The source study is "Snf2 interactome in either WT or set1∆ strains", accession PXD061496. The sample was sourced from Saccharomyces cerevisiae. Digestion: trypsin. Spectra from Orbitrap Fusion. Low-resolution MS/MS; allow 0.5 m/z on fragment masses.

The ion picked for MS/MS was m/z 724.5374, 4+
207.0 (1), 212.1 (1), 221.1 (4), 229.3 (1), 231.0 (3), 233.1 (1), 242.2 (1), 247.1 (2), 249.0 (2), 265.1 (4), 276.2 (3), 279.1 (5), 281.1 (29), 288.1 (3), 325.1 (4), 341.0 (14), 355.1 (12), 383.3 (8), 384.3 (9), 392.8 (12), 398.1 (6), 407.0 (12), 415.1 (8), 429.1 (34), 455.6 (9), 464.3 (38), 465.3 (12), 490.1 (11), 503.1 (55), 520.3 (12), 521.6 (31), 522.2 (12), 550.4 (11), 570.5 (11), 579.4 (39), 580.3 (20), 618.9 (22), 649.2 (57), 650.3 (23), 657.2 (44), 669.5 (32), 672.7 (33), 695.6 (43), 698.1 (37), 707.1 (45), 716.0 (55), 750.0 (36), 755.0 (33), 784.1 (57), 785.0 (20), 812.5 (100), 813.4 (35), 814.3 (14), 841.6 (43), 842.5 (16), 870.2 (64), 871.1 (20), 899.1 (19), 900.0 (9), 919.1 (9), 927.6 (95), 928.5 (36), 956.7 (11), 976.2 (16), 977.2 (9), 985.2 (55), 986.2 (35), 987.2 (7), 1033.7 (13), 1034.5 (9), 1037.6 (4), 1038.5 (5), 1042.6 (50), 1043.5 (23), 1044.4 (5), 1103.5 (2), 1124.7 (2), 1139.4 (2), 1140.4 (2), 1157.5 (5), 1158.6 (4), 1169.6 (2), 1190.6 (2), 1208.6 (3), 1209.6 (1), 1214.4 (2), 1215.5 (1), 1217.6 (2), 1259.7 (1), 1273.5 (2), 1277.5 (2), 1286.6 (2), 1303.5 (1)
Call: M[Oxidation]KDEEYDD[Carbamidomethyl]DDDNSNVDYYNVAHR
Confidence: unlikely, 30%
Next best: M[Oxidation]KDEEYDDDD[Carbamidomethyl]DNSNVDYYNVAHR - unlikely, 15%; M[Oxidation]KDEEYDDD[Carbamidomethyl]DDNSNVDYYNVAHR - unlikely, 10%; M[Oxidation]KDEEYDDDDDNSNVD[Carbamidomethyl]YYNVAHR - unlikely, 5%
Marked peaks, taking the likeliest candidate: 276.2 is b2; 383.3 is y3; 407.0 is b6^2; 464.3 is b7^2 or y4-18; 520.3 is b4; 550.4 is b8^2; 649.2 is b5; 650.3 is b5 M+1; 657.2 is y16^3; 669.5 is y11^2; 695.6 is y17^3; 750.0 is y18^3; 784.1 is y13^2; 812.5 is b6; 813.4 is b6 M+1; 841.6 is y14^2; 899.1 is y15^2; 927.6 is b7; 928.5 is b7 M+1; 976.2 is y16-18^2; 985.2 is y16^2; 1033.7 is y17-18^2; 1037.6 is y8; 1042.6 is y17^2